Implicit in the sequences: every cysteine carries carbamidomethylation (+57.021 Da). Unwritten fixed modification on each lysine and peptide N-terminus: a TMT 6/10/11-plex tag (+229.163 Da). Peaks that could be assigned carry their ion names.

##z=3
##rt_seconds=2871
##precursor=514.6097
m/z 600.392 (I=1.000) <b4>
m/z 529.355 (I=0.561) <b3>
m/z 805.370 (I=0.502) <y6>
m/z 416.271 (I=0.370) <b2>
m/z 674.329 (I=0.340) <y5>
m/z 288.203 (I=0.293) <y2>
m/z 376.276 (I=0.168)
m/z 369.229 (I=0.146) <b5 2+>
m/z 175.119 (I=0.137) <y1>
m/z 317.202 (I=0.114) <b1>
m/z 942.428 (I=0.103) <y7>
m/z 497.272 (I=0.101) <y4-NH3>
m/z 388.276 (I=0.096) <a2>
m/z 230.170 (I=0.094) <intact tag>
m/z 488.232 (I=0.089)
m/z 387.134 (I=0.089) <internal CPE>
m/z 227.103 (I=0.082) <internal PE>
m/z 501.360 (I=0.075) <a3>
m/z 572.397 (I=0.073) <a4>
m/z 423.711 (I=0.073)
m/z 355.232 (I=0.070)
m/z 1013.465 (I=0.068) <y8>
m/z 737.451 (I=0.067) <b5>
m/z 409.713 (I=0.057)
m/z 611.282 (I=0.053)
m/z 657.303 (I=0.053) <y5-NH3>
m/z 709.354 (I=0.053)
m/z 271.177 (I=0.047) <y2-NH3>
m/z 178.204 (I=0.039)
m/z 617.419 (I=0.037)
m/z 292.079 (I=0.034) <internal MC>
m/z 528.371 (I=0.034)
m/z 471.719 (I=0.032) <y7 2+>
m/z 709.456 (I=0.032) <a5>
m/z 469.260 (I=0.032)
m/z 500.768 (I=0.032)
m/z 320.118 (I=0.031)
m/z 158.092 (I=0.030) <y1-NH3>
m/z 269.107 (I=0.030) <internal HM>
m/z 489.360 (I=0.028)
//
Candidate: SVIAHMCPEIR (secure, 99%)
Modifications: only the fixed ones; Elemental formula: C63[13C]4H113N18[15N]O18S2; Theoretical neutral mass: 1540.8057 Da; Peptide ends: one end was not made by the enzyme; Order not fixed by the main ion series: C7-E9

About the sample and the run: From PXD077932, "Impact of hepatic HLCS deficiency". Source organism: Mus musculus. The proteins had been digested by trypsin. Spectra were acquired by HCD fragmentation; the instrument was Orbitrap Fusion Lumos.